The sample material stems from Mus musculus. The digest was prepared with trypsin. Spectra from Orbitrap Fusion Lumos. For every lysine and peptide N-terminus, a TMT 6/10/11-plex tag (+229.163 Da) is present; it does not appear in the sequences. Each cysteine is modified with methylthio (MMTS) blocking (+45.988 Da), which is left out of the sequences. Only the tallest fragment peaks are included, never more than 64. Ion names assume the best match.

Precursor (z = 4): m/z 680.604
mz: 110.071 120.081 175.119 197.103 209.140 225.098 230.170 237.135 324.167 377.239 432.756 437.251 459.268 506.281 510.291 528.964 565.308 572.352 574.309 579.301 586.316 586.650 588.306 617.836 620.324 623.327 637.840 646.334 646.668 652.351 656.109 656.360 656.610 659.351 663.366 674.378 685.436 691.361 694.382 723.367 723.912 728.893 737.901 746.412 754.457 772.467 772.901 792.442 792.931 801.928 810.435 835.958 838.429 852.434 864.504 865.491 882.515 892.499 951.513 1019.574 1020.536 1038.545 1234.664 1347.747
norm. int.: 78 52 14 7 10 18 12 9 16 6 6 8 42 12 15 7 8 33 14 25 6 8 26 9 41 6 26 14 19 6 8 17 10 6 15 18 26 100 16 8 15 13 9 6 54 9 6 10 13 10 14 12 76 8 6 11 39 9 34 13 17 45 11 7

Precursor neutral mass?
From (m/z − 1.00728) × 4 we get 2718.387 Da.

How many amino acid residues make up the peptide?
It has 21 residues.

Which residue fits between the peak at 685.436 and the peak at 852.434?
Gap: 166.998 | Match: serine (S) with phosphorylation | Residue mass: 166.998

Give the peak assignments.
691.361 b(4); 110.071 Imm-H; 838.429 b(5); 754.457 y(7)-98; 120.081 Imm-F; 1038.545 b(7); 459.268 y(4); 620.324 b(3); 882.515 y(8)-98; 951.513 b(6); 572.352 y(5); 637.840 b(9)^2+; 588.306 b(8)^2+; 685.436 y(6); 579.301 b(8)-18^2+; 225.098 int. SH; 674.378 y(12)-98^2+; 1020.536 b(7)-18; 656.360 prec-98^4+ iso1; 694.382 b(10)^2+; 324.167 int. SHV; 510.291 y(9)-98^2+; 663.366 a(4); 723.912 y(13)-98^2+; 810.435 a(5); 175.119 y(1); 728.893 b(11)-18^2+; 1019.574 y(9)-98; 506.281 b(2); 230.170 whole tag; 835.958 y(15)-98^2+; 1234.664 y(11)-98; 209.140 int. HV-28; 801.928 b(12)^2+; 656.610 prec-98^4+ iso2; 792.442 y(14)-98^2+; 617.836 y(11)-98^2+; 892.499 y(16)-98^2+; 237.135 int. HV; 737.901 b(11)^2+; 723.367 y(12)^2+; 656.109 prec-98^4+; 437.251 int. LSHV; 852.434 y(7); 1347.747 y(12)-98; 197.103 int. SH-28; 623.327 b(14)^3+; 377.239 b(1); 772.901 y(13)^2+

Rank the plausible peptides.
FENAFLSHVISQHQS[Phospho]LLGNIR
Probability: 99%

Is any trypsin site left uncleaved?
None were missed.

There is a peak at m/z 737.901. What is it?
mz=737.901; ion=b(11)^2+; description=the first 11 residues (FENAFLSHVIS), charge 2+